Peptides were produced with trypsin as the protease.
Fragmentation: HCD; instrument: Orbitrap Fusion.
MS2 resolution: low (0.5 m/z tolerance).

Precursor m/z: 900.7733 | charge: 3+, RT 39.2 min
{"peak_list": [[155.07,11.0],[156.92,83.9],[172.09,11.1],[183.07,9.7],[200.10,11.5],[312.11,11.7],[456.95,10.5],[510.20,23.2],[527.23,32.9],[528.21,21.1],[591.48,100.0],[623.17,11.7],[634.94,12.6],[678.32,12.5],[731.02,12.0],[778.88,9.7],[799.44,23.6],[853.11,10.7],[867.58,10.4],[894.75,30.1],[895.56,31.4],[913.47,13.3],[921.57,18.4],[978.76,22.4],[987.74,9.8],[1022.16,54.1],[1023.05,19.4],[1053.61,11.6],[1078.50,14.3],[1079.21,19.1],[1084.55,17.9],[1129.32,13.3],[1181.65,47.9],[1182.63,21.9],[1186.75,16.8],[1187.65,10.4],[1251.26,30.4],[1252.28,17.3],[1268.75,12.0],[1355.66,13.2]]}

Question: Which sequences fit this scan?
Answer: QAEDTISNASSQLSSPPTSPQSSPRK, 99%

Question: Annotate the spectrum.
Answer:
y20++: 1022.16
y11: 1181.65
b5-H2O or y15-H2O+++: 527.23
y24++: 1251.26
precursor-H2O+++: 894.75
y7: 799.44
y19++: 978.76
y11 isotope: 1182.63
y18++: 921.57
y10: 1084.55
y23++: 1186.75
y21++: 1078.50
b9-NH3: 913.47
y22++: 1129.32
y13: 1355.66
y12++: 634.94
y13++: 678.32
y12 or b25-H2O++: 1268.75
b3-NH3: 312.11
b2: 200.10
a2: 172.09
y9: 987.74
b2-NH3: 183.07